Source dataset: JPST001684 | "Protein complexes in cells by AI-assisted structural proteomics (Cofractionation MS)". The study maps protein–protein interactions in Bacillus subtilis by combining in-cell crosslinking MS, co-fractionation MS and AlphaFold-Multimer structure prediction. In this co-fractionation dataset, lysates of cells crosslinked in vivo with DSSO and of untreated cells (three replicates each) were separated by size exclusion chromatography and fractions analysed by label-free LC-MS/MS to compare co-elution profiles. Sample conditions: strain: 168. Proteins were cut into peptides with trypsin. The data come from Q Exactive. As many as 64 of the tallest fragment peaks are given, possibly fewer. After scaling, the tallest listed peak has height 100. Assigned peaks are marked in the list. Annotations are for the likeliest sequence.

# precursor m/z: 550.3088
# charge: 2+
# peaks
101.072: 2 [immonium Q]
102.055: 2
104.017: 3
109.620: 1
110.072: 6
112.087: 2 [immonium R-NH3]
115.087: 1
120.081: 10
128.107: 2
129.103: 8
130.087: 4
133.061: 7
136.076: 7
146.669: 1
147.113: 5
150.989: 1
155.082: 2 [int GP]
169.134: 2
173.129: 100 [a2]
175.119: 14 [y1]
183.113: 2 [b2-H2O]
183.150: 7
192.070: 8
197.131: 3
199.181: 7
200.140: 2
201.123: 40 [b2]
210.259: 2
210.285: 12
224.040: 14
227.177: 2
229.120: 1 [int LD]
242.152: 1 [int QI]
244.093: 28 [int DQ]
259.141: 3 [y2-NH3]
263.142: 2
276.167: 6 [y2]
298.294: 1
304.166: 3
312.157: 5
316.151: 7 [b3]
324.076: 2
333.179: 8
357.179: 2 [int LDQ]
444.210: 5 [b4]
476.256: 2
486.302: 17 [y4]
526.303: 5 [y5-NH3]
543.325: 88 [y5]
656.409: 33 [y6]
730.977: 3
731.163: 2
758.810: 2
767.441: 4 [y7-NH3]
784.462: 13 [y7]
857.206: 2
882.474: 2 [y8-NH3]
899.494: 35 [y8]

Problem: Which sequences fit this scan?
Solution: SLDQIGPITR, 0.99

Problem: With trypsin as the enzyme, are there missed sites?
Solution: Zero.

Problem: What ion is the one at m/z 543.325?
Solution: m/z 543.325 is labelled y5, which refers to the last 5 residues (GPITR), charge 1+.